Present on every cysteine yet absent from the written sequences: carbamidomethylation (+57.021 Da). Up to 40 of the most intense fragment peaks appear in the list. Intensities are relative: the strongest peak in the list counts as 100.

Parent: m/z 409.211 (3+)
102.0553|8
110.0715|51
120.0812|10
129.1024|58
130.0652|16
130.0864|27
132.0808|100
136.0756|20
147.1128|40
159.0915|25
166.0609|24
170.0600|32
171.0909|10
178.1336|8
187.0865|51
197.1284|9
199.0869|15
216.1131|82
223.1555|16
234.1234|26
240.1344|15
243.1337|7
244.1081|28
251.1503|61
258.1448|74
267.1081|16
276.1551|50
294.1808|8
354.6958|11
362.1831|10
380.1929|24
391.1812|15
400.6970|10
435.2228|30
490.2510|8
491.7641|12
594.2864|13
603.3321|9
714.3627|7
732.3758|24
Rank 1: GWLHELVN[+0.9840]EK (prob. 0.99)
Calculated monoisotopic mass: 1224.6139 Da
Explained intensity: 64%
Cleavages seen: 8 of 9
Order not fixed by the main ion series: G1-W2
Fragment assignments: immonium E at 102.0553 | immonium H at 110.0715 | y1-H2O at 129.1024 | y1-NH3 at 130.0864 | y1 at 147.1128 | immonium W at 159.0915 | a2 at 216.1131 | internal LH-CO at 223.1555 | internal EL at 243.1337 | b2 at 244.1081 | internal LH at 251.1503 | y2-H2O at 258.1448 | internal HE at 267.1081 | y2 at 276.1551 | internal LHE-H2O at 362.1831 | internal LHE at 380.1929 | y3 at 391.1812 | y7++ at 435.2228 | y4 at 490.2510 | y8++ at 491.7641 | y5 at 603.3321 | y6-H2O at 714.3627 | y6 at 732.3758

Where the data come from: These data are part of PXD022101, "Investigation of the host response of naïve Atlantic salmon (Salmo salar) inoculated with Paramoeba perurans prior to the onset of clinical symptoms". This sample is of Salmo salar origin. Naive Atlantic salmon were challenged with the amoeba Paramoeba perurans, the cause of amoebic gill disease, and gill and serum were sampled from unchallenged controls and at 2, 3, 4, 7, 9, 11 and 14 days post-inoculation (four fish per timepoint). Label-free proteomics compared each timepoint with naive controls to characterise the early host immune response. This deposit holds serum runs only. Conditions of this sample: material: blood serum. Peptides were generated by digestion with trypsin. The peptide ions were fragmented by HCD; the mass spectrometer was Q Exactive.